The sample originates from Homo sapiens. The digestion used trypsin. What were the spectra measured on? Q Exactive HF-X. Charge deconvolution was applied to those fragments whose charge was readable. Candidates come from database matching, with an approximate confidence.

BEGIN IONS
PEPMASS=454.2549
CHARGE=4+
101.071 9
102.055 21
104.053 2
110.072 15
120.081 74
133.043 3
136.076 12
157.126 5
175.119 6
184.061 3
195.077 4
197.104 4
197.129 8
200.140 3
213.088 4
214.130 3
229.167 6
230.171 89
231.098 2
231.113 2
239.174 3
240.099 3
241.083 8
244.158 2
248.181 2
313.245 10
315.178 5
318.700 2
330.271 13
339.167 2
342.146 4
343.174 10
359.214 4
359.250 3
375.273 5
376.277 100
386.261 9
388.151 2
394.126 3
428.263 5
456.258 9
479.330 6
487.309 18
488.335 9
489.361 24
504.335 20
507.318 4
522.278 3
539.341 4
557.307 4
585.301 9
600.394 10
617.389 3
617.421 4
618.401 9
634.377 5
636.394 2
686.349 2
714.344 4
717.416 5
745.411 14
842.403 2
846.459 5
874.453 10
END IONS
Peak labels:
376.277	y1
504.335	y2
617.421	y3
214.130	b2
343.174	b3
456.258	b4
585.301	b5
714.344	b6
842.403	b7
359.250	y1-NH3
487.309	y2-NH3
244.158	y2-NH3^2+
600.394	y3-NH3
197.104	b2-NH3
315.178	a3
428.263	a4
557.307	a5
686.349	a6
101.071	Imm-Q
102.055	Imm-E
230.171	whole tag
Match: GRELEEQNLQLQK[+229.1629] [confident]
Mods: a TMT 6/10/11-plex tag on K13 | Monoisotopic mass: 1812.9897 Da | Precursor mass error: +0.5 ppm | Share of listed intensity explained: 51% | Protein match: Cingulin (CGN, Q9P2M7) | Organism: Homo sapiens | Stretches of unproven order: G1-R2, N8-Q10